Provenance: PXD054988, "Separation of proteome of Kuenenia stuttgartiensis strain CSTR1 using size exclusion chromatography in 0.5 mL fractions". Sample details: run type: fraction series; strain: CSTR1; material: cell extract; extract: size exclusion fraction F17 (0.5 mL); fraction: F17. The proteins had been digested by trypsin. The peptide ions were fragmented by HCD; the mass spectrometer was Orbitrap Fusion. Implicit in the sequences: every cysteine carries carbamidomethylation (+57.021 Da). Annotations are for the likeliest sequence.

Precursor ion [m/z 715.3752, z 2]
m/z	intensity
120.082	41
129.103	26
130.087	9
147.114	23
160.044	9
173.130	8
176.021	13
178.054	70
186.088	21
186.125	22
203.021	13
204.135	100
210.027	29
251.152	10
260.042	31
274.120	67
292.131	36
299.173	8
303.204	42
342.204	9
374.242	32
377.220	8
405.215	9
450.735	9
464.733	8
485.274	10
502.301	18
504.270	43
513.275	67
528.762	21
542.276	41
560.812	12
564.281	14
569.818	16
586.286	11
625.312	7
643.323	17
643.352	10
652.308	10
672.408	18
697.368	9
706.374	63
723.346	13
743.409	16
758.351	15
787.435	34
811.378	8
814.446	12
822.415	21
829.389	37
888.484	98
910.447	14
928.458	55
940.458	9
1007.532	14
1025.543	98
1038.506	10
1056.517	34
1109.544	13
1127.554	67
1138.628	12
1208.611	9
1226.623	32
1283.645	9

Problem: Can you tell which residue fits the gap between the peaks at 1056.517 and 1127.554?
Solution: The spacing of 71.037 matches alanine (A), whose residue mass is 71.037.

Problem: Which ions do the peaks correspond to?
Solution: 147.114 = y1, 204.135 = y2, 303.204 = y3, 374.242 = y4, 502.301 = y5, 672.408 = y7, 787.435 = y8, 888.484 = y9, 1025.543 = y10, 513.275 = y10^2+, 1138.628 = y11, 569.818 = y11^2+, 643.352 = y12^2+, 292.131 = b3, 405.215 = b4, 542.276 = b5, 643.323 = b6, 758.351 = b7, 829.389 = b8, 928.458 = b9, 464.733 = b9^2+, 1056.517 = b10, 528.762 = b10^2+, 1127.554 = b11, 564.281 = b11^2+, 1226.623 = b12, 1283.645 = b13, 129.103 = y1-H2O, 130.087 = y1-NH3, 186.125 = y2-H2O, 485.274 = y5-NH3, 1007.532 = y10-H2O, 504.270 = y10-H2O^2+, 560.812 = y11-H2O^2+, 274.120 = b3-H2O, 625.312 = b6-H2O, 811.378 = b8-H2O, 910.447 = b9-H2O, 1038.506 = b10-H2O, 1109.544 = b11-H2O, 1208.611 = b12-H2O, 377.220 = a4, 706.374 = parent-H2O^2+, 251.152 = int LH, 299.173 = int AVQ, 120.082 = imm(F)

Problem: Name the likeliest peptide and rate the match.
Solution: GSFLHTDAVQAVGK (99%)

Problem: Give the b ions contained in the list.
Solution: b3, b4, b5, b6, b7, b8, b9, b10, b11, b12 and b13.